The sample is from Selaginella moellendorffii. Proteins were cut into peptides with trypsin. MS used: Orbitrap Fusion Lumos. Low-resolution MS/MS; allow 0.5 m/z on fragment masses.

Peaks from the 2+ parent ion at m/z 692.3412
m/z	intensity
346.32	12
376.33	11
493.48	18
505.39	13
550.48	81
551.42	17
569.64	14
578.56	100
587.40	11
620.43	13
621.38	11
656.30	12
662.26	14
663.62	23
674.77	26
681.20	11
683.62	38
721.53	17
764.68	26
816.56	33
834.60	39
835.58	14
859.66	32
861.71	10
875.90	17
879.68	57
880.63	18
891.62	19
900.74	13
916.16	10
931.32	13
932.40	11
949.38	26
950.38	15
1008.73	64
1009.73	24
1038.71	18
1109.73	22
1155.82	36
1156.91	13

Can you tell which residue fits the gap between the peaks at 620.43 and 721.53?
The interval measures 101.10 and matches threonine (T), residue mass 101.05.

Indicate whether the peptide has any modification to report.
No, none to report.

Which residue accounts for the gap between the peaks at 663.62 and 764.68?
The distance between the peaks is 101.06, which fits the residue mass of threonine (T), 101.05.

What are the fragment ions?
y4 (346.32), y5 (493.48), y6 (550.48), y7 (663.62), y8 (764.68), y9 (879.68), y10 (1008.73), y11 (1155.82), y11++ (578.56), b3 (376.33), b4 (505.39), b5 (620.43), b6 (721.53), b7 (834.60), b8 (891.62), b9 (1038.71), b10 (1109.73), y11-H2O++ (569.64), b7-H2O (816.56), precursor-H2O++ (683.62), y6 13C (551.42), b7 13C (835.58), y9 13C (880.63), y10 13C (1009.73), y11 13C (1156.91)

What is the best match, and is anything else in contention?
DLFEDTLGFAGAK
Confidence in the match: 0.99

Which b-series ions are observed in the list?
b3, b4, b5, b6, b7, b8, b9 and b10.

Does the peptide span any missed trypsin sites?
Count: 0.